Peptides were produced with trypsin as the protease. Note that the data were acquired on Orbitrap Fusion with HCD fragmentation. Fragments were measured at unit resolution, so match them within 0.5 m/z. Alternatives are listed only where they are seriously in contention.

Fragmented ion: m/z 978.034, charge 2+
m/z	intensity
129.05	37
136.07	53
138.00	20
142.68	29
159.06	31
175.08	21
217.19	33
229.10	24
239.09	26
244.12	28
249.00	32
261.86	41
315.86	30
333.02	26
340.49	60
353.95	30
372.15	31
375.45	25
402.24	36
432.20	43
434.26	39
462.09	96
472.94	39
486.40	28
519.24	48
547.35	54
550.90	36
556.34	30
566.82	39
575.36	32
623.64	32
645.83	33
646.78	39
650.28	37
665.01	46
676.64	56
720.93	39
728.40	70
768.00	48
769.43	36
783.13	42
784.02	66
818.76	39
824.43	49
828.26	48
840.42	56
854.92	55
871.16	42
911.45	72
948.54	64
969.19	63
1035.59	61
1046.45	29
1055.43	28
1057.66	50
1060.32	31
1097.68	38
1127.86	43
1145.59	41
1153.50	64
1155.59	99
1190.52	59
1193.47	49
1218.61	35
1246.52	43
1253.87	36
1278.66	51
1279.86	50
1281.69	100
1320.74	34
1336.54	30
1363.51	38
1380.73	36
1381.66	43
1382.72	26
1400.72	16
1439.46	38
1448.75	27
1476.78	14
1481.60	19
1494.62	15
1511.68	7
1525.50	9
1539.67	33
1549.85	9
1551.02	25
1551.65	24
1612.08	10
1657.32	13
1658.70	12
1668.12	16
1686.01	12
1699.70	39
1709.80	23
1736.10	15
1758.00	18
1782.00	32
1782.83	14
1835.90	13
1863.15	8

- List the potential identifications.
  LGYAGIVKEISFGTTKDR, 99%

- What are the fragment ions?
  y1+ at 175.08 | y4+ at 519.24 | y7+ at 824.43 | y8+ at 911.45 | y10+ at 1153.50 | y11+ at 1281.69 | y12+ at 1380.73 | b5+ at 462.09 | b6+ at 575.36 | b12+ at 1278.66 | y13-NH3+ at 1476.78 | precursor-H2O++ at 969.19 | Y immonium at 136.07 | b12+ isotope at 1279.86

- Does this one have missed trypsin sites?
  Missed cleavage count: 2; located after K8 and K16.